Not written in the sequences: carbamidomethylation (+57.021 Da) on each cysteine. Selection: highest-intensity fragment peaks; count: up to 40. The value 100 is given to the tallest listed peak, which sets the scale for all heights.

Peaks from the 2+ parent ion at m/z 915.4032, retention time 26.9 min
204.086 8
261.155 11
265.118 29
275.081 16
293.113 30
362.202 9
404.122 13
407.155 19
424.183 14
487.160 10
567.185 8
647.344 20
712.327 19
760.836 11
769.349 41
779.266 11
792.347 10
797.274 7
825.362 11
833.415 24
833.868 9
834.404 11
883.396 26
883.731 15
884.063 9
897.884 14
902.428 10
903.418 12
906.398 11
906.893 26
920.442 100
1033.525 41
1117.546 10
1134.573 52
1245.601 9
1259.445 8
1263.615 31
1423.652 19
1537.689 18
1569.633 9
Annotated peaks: 261.155 y2 | 265.118 a2 | 275.081 internal NC | 293.113 b2 | 362.202 y3 | 404.122 internal ENC | 407.155 b3 | 567.185 b4 | 647.344 y5 | 712.327 y12 2+ | 760.836 y13-NH3 2+ | 769.349 y13 2+ | 779.266 b6-H2O | 797.274 b6 | 825.362 y14-NH3 2+ | 833.415 y7 | 833.868 y14 2+ | 902.428 y8-H2O | 903.418 y8-NH3 | 906.398 prec-H2O 2+ | 906.893 prec-NH3 2+ | 920.442 y8 | 1033.525 y9 | 1117.546 y10-NH3 | 1134.573 y10 | 1245.601 y11-H2O | 1263.615 y11 | 1423.652 y12 | 1537.689 y13 | 1569.633 b13
Putative IDs:
1. YENCETISGERETNK, secure, 99%
Precursor error: +1.1 ppm
Share of listed intensity explained: 83%
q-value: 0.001
Protein: Na+/K+ ATPase beta subunit (A4LAB0)

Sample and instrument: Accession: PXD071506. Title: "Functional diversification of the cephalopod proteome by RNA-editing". Organisms in this study: Homo sapiens and Doryteuthis pealeii. Proteins were digested with trypsin. Run on Orbitrap Exploris 480, fragmented with HCD.